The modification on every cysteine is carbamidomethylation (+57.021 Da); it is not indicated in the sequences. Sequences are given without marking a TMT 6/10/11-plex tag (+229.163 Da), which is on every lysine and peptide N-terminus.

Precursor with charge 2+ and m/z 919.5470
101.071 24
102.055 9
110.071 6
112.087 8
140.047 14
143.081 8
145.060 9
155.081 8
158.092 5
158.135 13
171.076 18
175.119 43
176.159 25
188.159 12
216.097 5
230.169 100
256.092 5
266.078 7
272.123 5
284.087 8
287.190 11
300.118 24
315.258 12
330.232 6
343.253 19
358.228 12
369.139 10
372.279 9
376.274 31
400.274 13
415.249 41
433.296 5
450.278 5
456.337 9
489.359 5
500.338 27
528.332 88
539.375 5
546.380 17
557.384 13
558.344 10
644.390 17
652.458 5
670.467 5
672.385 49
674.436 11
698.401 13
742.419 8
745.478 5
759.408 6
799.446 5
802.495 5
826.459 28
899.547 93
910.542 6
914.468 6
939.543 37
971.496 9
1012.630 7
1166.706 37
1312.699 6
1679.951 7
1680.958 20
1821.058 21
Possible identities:
1. GLTGNPGLPGAQGLK: 0.99
PTMs: only the fixed ones; Elemental formula: C76[13C]8H142N20[15N]2O23; Error: -1.8 ppm; Matched intensity: 47%; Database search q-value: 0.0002; Neutral mass: 1837.079 Da; Order not fixed by the main ion series: T3-G4, P6-G7
Peak annotations:
101.07 imm. Q
230.17 whole tag
287.19 b1
372.28 a2
376.27 y1
400.27 b2
450.28 y7++
489.36 y2
546.38 y3
558.34 b4
644.39 a5
672.39 b5
674.44 y4
745.48 y5
802.50 y6
826.46 b7
899.55 y7
910.54 p-H2O++
939.54 b8
1012.63 y8
1166.71 y10

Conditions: Organism: Nematostella vectensis. Recorded for this sample: material: decellularized mesoglea (extracellular matrix). Digest: trypsin. The mass spectrometer was Q Exactive.